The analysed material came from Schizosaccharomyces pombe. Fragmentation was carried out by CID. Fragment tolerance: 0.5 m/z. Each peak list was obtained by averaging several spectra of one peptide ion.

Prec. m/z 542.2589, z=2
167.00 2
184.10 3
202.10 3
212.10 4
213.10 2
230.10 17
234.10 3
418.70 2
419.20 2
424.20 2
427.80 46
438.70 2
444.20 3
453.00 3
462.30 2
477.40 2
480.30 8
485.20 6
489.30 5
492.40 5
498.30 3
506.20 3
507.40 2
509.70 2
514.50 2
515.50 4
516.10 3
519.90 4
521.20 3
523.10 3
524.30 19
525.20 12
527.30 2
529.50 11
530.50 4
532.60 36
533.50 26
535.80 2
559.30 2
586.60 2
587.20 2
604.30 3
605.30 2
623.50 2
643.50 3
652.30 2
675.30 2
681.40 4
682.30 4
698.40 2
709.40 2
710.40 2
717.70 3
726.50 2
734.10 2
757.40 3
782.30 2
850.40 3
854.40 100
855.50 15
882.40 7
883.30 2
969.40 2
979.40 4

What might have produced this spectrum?
NDPNYFVSK (0.99)

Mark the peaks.
  202.10 a2
  212.10 b2-H2O
  230.10 b2
  234.10 y2
  424.20 b4-NH3
  427.80 y7++
  462.30 y4-H2O
  480.30 y4
  587.20 b5-NH3
  604.30 b5
  643.50 y5
  757.40 y6
  850.40 b7
  854.40 y7
  855.50 y7 M+1
  969.40 y8

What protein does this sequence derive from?
Glucosidase 2 subunit alpha (gls2, Q9US55), residues 455 to 463.